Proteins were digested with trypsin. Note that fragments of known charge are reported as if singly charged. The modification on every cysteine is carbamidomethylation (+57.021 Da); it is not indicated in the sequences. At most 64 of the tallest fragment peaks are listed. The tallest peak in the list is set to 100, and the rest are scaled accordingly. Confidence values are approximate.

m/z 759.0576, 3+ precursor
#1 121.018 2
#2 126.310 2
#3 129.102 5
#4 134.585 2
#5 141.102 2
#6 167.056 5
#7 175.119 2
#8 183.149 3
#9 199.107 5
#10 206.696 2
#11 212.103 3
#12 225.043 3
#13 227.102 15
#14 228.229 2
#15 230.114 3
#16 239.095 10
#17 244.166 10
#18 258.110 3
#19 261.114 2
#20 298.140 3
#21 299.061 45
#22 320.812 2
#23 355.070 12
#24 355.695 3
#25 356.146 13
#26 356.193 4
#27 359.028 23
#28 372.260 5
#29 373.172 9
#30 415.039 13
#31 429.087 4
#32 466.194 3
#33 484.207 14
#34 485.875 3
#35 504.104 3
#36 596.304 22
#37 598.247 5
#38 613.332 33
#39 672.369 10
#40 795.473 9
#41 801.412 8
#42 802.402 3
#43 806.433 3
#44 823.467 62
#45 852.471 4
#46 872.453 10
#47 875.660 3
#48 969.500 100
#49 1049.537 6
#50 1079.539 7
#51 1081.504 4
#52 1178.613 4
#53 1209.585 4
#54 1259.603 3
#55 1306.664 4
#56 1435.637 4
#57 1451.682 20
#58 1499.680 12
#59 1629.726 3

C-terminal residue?
Lysine (K).

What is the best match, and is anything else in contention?
  KIQENPLPEEQPAENADKPK [0.99]

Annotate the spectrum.
129.10 → y1-H2O
199.11 → internal PE-CO
212.10 → internal NP
227.10 → internal PE
230.11 → internal QE-CO
244.17 → y2
258.11 → internal QE
298.14 → internal PAE
355.70 → b6(2+)
356.15 → internal PEE
372.26 → y3
484.21 → internal PEEQ
596.30 → b5-NH3
598.25 → internal PAENAD
613.33 → b5
672.37 → y6
795.47 → a7
801.41 → y7
802.40 → b14(2+)
806.43 → b7-NH3
823.47 → b7
872.45 → y8
969.50 → y9
1079.54 → y10-H2O
1178.61 → b10
1209.59 → y11-NH3
1306.66 → b11